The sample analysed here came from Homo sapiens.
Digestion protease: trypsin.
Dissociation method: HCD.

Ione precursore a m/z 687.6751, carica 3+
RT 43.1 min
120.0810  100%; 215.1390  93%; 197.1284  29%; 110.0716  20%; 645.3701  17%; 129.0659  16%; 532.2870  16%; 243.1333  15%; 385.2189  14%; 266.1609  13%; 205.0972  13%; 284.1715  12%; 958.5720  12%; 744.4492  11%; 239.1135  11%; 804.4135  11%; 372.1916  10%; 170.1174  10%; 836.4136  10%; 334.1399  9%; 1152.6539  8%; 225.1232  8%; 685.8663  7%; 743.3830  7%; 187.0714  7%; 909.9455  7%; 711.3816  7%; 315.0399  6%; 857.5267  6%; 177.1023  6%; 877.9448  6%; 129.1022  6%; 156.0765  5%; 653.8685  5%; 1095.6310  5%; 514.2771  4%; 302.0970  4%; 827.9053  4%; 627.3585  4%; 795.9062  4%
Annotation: y2+ (284.1715), y3+ (385.2189), y4+ (532.2870), y5+ (645.3701), y7+ (857.5267), y8+ (958.5720), y9+ (1095.6310), y10+ (1152.6539), y12++ (685.8663), y13++ (743.3830), y15++ (836.4136), y16++ (909.9455), b2+ (243.1333), y1-H2O+ (129.1022), y2-H2O+ (266.1609), y4-H2O+ (514.2771), y5-H2O+ (627.3585), y12-CH4SO++ (653.8685), y13-CH4SO++ (711.3816), y15-CH4SO++ (804.4135), y15-NH3++ (827.9053), y16-CH4SO++ (877.9448), b2-H2O+ (225.1232), b3-H2O+ (372.1916), a2+ (215.1390), internal FG-CO (177.1023), internal GE (187.0714), internal FG (205.0972), internal HT (239.1135), internal GED (302.0970), internal FGE (334.1399), imm H (110.0716), imm F (120.0810)
Top candidate: EIFGEDAM[Oxidation]GHTIVLFTHK
Conf.: 99%
Elemental formula: C93H141N23O28S; Precursor error: -0.1 ppm; Explained intensity: 85%; Protein match: GTPase IMAP family member 2 (GIMAP2, Q9UG22); Residues: 131-148; Precursor neutral mass: 2060.003 Da